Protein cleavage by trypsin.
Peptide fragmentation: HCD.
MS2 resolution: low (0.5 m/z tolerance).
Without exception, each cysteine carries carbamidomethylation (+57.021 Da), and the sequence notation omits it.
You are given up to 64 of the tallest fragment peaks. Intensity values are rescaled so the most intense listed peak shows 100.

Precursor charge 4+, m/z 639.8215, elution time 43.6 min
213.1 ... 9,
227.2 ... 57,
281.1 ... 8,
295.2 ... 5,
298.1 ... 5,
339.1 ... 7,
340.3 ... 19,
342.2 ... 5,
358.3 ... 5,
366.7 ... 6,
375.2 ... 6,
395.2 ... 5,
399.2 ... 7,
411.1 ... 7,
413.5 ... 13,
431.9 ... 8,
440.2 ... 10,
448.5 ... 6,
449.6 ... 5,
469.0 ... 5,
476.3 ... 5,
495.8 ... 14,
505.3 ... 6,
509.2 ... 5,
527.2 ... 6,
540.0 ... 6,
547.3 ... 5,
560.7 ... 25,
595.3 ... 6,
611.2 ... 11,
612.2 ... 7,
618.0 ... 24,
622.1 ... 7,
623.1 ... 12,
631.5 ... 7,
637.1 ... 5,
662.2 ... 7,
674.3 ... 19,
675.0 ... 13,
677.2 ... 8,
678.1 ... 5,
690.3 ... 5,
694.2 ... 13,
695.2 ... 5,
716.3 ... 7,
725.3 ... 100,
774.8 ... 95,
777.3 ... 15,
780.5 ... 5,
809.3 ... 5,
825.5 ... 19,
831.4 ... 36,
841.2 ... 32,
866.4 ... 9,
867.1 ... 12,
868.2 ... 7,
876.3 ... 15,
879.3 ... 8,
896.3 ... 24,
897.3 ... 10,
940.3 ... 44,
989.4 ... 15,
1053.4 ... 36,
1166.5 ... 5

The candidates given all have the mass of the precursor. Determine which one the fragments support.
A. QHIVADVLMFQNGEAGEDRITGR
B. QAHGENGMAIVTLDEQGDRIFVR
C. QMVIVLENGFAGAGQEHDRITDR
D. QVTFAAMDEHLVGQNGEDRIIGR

B, i.e. QAHGENGMAIVTLDEQGDRIFVR. b and y ions with a match: 5 for A, 22 for B, 4 for C and 6 for D.

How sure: secure
Matched peaks:
| m/z | ion |
|---|---|
| 413.5 | b8^2+ |
| 495.8 | y8^2+ |
| 618.0 | y10^2+ |
| 637.1 | b6 |
| 674.3 | y11^2+ |
| 677.2 | b7-NH3 |
| 678.1 | b7-NH3 isotope |
| 690.3 | y5 |
| 694.2 | b7 |
| 695.2 | b7 isotope |
| 725.3 | y12^2+ |
| 774.8 | y13^2+ or b15-H2O^2+ |
| 825.5 | b8 |
| 831.4 | y14^2+ |
| 866.4 | y15^2+ |
| 876.3 | b17^2+ |
| 879.3 | b9-NH3 |
| 896.3 | b9 |
| 897.3 | b9 isotope |